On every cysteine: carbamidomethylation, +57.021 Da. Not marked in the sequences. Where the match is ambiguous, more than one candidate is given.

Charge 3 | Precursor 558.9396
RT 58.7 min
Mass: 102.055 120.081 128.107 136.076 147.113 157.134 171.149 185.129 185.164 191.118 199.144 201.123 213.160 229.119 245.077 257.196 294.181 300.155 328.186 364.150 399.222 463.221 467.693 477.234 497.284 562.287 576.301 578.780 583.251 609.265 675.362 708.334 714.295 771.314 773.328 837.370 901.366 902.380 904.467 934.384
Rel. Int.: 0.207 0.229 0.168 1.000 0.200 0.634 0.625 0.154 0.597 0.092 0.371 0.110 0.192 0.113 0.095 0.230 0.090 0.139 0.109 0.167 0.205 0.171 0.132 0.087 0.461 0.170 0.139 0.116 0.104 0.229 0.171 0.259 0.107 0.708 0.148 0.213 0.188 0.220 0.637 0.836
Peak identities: 147.113 -> y(1) +K; 609.265 -> y(5); 901.366 -> y(7) +EY; 199.144 -> b(2) +VV; 328.186 -> b(3) +E; 399.222 -> b(4) +A; 562.287 -> b(5) +Y; 675.362 -> b(6) +L; 364.150 -> y(3)-NH3; 708.334 -> y(6)-CH4SO; 837.370 -> y(7)-CH4SO; 171.149 -> a(2); 300.155 -> int(VEA); 463.221 -> int(VEAY); 477.234 -> int(EAYL); 102.055 -> Imm-E; 136.076 -> Imm-Y
Top candidate: VVEAYLVEYNNM(ox)SK (confidence 99%)
Elemental formula: C74H115N17O25S; Monoisotopic mass: 1673.7971 Da; Error: -0.1 ppm; Bond coverage: 8 of 13; Organism: Drosophila melanogaster
Probable second peptide in the scan: AIYGMCEFK, 2+, precursor 559.75. Ions: 185.129 -> b(2); 294.181 -> y(2); 583.251 -> y(4); 714.295 -> y(5); 771.314 -> y(6); 934.384 -> y(7)

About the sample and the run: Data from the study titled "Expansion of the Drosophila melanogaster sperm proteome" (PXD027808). The sample was prepared from Drosophila melanogaster. Conditions of this sample: strain: w1118; material: sperm from seminal vesicles; time: 7 days old; medium: cornmeal medium. Protease for the digest: trypsin. Instrument for these spectra: Q Exactive.